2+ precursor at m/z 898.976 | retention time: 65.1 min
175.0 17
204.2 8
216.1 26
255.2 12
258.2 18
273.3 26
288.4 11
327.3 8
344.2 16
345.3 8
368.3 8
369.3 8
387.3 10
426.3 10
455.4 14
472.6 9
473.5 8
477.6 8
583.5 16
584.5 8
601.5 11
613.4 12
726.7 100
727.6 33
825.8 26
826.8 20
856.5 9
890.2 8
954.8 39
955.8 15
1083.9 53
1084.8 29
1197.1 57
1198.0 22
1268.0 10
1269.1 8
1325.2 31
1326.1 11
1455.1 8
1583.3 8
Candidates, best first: {"SQGAEGALEEVPLEVLR": 0.99}
Modifications: none
Chemical formula: C77H129N21O28
Calculated monoisotopic mass: 1795.9316 Da
Intensity explained: 78%
Bond coverage: 12 of 16
Protein match: TBC1 domain family member 10A (TBC1D10A, A0A8D1QZX2)
Location: 101-117
Taxon: Sus scrofa
Assigned peaks: 216.1 b2, 255.2 b3-18, 273.3 b3, 288.4 y2, 327.3 b4-17, 344.2 b4, 387.3 y3, 455.4 b5-18, 583.5 b7-18, 601.5 b7, 726.7 y6, 727.6 y6 isotope, 825.8 y7, 890.2 precursor-18^2, 954.8 y8, 955.8 y8 isotope, 1083.9 y9, 1084.8 y9 isotope, 1197.1 y10, 1198.0 y10 isotope, 1268.0 y11, 1269.1 y11 isotope, 1325.2 y12, 1326.1 y12 isotope

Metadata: The biological source of the sample is Sus scrofa domesticus. The proteins underwent trypsin digestion. Data were collected with HCD fragmentation on Orbitrap Fusion. Fragment m/z values are accurate only to about 0.5.